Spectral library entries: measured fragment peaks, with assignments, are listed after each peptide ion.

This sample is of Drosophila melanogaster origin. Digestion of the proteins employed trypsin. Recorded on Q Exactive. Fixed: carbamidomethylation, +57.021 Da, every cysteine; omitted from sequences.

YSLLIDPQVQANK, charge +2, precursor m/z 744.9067
119.081 6
129.102 4 y1-H2O
136.076 19 imm(Y)
147.113 3 y1
199.180 12 internal LL-CO
201.123 6 internal SL
223.107 7 a2
226.119 8 internal PQ
227.175 14 internal LL
233.092 12 b2-H2O
239.153 7
251.102 17 b2
261.156 5 y2
262.085 3
314.207 10 internal SLL
325.187 4 internal PQV
332.193 5 y3
341.144 3 internal DPQ
342.202 3 internal LID
346.176 60 b3-H2O
364.187 27 b3
432.249 3
440.213 4 internal DPQV
443.224 5 y4-NH3
449.275 11 a4
453.245 4 internal PQVQ
459.258 4 b4-H2O
460.252 15 y4
477.271 15 b4
559.321 6 y5
639.311 5
687.372 3 y6
699.377 19
767.409 5 y7-NH3
784.431 100 y7
786.414 7
899.457 48 y8
1012.545 46 y9
1125.631 15 y10
1968.976 3
Confidence: very high

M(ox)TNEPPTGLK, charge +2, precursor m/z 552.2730
112.076 5
129.066 10
129.102 20 y1-H2O
130.086 13 y1-NH3
136.076 5
147.113 20 y1
157.060 4
157.098 6
159.077 4 internal TG
175.118 18
182.129 5
183.113 6
185.093 5 b2-CH4SO
200.140 10
221.096 15 a2
228.135 4
244.092 4 internal NE
249.091 26 b2
289.162 4
317.218 6 y3
418.267 4 y4
449.163 4
492.176 5 b4
511.770 5
515.321 22 y5
542.293 12
543.281 17
543.771 18
594.367 5 y6-H2O
612.373 100 y6
651.811 4
723.404 16 y7-H2O
742.413 5
744.349 6
761.381 12
855.463 15 y8
856.456 33
874.458 14
957.506 12
967.484 20
Confidence: very high